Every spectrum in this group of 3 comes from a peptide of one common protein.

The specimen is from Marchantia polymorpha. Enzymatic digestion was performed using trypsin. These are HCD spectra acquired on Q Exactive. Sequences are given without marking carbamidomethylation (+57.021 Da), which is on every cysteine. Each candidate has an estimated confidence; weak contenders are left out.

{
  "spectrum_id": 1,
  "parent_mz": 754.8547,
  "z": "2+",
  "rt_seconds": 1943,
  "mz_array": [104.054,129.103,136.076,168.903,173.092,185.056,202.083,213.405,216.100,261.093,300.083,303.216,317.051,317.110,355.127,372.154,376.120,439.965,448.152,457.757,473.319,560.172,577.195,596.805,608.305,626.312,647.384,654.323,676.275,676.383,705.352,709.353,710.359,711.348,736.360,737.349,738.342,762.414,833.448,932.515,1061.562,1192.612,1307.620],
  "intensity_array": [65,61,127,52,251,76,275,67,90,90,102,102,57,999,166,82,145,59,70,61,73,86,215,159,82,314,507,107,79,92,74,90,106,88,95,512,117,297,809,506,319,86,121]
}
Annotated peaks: imm. M (104.054), y1-H2O (129.103), b2-NH3 (185.056), b2 (202.083), internal ME (261.093), b3-NH3 (300.083), y2 (303.216), b3 (317.110), internal DME (376.120), b4 (448.152), y9-H2O²⁺ (457.757), y4 (473.319), b5-NH3 (560.172), b5 (577.195), y11²⁺ (596.805), y6 (647.384), y12²⁺ (654.323), y13²⁺ (711.348), y7 (762.414), y8 (833.448), y9 (932.515), y10 (1061.562), y11 (1192.612), y12 (1307.620)
Top hit: SNDMEVADSSGIRK - 99%

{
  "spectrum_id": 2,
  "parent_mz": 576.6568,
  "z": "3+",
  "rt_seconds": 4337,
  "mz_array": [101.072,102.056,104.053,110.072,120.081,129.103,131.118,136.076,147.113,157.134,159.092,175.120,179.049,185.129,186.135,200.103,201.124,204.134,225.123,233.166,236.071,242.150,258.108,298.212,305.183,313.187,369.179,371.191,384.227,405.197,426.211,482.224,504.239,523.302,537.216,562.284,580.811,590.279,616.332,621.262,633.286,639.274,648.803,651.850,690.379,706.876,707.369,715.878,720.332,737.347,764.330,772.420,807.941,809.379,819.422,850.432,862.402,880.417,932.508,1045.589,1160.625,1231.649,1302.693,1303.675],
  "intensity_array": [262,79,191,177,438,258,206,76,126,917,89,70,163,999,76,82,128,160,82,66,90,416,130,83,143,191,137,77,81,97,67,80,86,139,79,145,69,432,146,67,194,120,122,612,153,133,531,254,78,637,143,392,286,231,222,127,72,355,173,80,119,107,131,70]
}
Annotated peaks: imm. Q (101.072), imm. E (102.056), y1-H2O (129.103), y1 (147.113), a2 (157.134), b2 (185.129), internal QA (200.103), y2 (204.134), internal LQ (242.150), internal EQ (258.108), b3 (298.212), y3 (305.183), internal ALQ (313.187), internal AADL (371.191), internal ALQA (384.227), y9²⁺ (523.302), y5 (562.284), y10²⁺ (580.811), y11²⁺ (616.332), y12²⁺ (651.850), y6 (690.379), y13-H2O²⁺ (706.876), y13-NH3²⁺ (707.369), y13²⁺ (715.878), y14²⁺ (772.420), y15²⁺ (807.941), y7 (819.422), y8 (932.508), y9 (1045.589), y10 (1160.625), y11 (1231.649), y12 (1302.693)
Top hit: IALQAADLLEKEQTGK - 99%

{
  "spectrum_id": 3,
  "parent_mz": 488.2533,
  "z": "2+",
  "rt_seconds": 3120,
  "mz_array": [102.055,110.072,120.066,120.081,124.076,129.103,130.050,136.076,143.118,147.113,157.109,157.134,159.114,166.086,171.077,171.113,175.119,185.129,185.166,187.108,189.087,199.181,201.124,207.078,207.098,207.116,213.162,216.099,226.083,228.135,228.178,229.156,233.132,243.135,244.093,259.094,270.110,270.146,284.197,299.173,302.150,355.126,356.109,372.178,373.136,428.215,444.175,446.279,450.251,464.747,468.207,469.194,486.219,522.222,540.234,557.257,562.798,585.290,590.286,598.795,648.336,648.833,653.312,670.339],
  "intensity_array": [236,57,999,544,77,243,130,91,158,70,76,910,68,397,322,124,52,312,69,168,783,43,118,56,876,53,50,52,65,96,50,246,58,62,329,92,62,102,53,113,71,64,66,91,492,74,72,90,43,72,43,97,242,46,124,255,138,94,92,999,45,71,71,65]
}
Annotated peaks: y1-H2O (102.055), y1 (120.066), a2 (157.134), internal VS-CO (159.114), b2 (185.129), internal IV-CO (185.166), internal VS (187.108), y2-H2O (189.087), y2 (207.098), internal IV (213.162), internal NE-CO (216.099), internal NE-H2O (226.083), internal LN (228.135), internal EI (243.135), internal NE (244.093), internal EE (259.094), b3 (299.173), internal NEE-H2O (355.126), internal EEI (372.178), internal NEE (373.136), b4 (428.215), internal LNEE (486.219), b5-NH3 (540.234), b5 (557.257), b6-NH3 (653.312), b6 (670.339)
Top hit: ALNEEIVST - 99%

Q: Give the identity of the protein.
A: Lunapark zinc ribbon domain-containing protein (AXG93_3217s1540, A0A176VWK3).

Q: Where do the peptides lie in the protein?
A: IALQAADLLEKEQTGK (207-222), SNDMEVADSSGIRK (229-242), ALNEEIVST (417-425).

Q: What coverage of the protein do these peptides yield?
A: 39/425 residues (9%).